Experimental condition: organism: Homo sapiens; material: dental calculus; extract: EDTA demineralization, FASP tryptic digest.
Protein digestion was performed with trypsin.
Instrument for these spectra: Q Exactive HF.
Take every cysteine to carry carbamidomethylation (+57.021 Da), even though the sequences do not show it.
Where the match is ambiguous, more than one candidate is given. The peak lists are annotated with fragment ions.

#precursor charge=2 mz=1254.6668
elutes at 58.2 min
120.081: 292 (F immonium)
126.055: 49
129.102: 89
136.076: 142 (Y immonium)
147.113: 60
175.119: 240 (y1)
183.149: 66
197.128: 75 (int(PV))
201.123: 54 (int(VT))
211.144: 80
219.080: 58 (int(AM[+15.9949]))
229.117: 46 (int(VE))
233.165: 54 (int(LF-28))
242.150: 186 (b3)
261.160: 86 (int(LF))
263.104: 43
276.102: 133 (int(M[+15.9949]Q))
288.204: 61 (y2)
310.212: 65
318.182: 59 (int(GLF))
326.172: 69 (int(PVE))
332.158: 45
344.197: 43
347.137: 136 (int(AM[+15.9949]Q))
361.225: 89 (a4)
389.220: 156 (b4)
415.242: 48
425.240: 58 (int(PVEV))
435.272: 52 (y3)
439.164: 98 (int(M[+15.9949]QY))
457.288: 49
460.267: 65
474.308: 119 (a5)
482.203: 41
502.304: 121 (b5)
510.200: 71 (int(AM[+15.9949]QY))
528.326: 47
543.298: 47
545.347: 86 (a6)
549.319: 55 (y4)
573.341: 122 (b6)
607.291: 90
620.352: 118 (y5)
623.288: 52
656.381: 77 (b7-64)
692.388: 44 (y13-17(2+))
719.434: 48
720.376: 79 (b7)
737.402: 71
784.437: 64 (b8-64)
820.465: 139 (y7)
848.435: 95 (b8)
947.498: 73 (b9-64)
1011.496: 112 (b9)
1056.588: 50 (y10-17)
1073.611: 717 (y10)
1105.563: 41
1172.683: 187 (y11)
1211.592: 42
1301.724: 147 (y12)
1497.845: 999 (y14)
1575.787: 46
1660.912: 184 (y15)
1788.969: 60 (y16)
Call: AGLFLAM[+15.9949]QYPVEVPGVTVANFLR
Chance of being right: 0.99
Formula: C117H182N28O31S; Calculated mass: 2507.3247 Da; Precursor mass error: -2.2 ppm; Intensity explained: 83%; Bond coverage: 16 of 22; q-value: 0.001; Precursor neutral mass: 2507.319 Da; Residues whose order the peaks leave open: A1-L3, P10-V11, P14-V16, T17-V18